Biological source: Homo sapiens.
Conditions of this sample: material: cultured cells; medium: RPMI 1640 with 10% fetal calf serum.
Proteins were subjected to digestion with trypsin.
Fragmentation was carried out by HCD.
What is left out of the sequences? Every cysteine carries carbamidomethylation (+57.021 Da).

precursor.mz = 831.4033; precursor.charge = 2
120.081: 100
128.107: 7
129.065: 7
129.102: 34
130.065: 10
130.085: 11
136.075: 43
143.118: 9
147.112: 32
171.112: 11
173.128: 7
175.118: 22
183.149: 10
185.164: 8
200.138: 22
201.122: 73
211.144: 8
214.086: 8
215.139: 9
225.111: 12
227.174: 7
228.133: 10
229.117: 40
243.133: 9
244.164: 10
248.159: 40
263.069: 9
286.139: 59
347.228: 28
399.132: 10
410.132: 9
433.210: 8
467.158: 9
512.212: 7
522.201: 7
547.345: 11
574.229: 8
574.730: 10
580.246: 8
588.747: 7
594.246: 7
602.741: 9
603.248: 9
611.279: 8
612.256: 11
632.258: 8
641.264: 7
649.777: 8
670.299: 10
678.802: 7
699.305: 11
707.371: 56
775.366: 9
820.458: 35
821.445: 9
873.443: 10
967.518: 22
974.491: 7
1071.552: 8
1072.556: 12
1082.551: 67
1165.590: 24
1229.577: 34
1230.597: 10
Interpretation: DLGFM(ox)DFICSLVTK [99%]
Formula: C74H116N16O23S2
Precursor error: +4.8 ppm
Bonds covered: 11 of 13
Protein match: HEAT repeat-containing protein 1 (HEATR1, Q9H583)
Location: 185-198
Species: Homo sapiens
Precursor neutral mass: 1660.792 Da
Stretches of unproven order: D1-L2, S10-L11
Peak assignments:
120.081: 100 "imm F"
128.107: 7 "unassigned"
129.065: 7 "unassigned"
129.102: 34 "y1-18"
130.065: 10 "unassigned"
130.085: 11 "y1-17"
136.075: 43 "unassigned"
143.118: 9 "int(LG-28)"
147.112: 32 "y1"
171.112: 11 "int(LG)"
173.128: 7 "unassigned"
175.118: 22 "unassigned"
183.149: 10 "unassigned"
185.164: 8 "unassigned"
200.138: 22 "unassigned"
201.122: 73 "a2"
211.144: 8 "unassigned"
214.086: 8 "unassigned"
215.139: 9 "unassigned"
225.111: 12 "unassigned"
227.174: 7 "unassigned"
228.133: 10 "unassigned"
229.117: 40 "b2"
243.133: 9 "unassigned"
244.164: 10 "unassigned"
248.159: 40 "y2"
263.069: 9 "int(M(ox)D)"
286.139: 59 "b3"
347.228: 28 "y3"
399.132: 10 "unassigned"
410.132: 9 "unassigned"
433.210: 8 "b4"
467.158: 9 "int(GFM(ox)D)"
512.212: 7 "unassigned"
522.201: 7 "unassigned"
547.345: 11 "y5"
574.229: 8 "unassigned"
574.730: 10 "unassigned"
580.246: 8 "b5"
588.747: 7 "unassigned"
594.246: 7 "unassigned"
602.741: 9 "unassigned"
603.248: 9 "unassigned"
611.279: 8 "unassigned"
612.256: 11 "unassigned"
632.258: 8 "unassigned"
641.264: 7 "unassigned"
649.777: 8 "unassigned"
670.299: 10 "unassigned"
678.802: 7 "unassigned"
699.305: 11 "unassigned"
707.371: 56 "y6"
775.366: 9 "unassigned"
820.458: 35 "y7"
821.445: 9 "unassigned"
873.443: 10 "unassigned"
967.518: 22 "y8"
974.491: 7 "unassigned"
1071.552: 8 "unassigned"
1072.556: 12 "unassigned"
1082.551: 67 "y9"
1165.590: 24 "y10-64"
1229.577: 34 "y10"
1230.597: 10 "unassigned"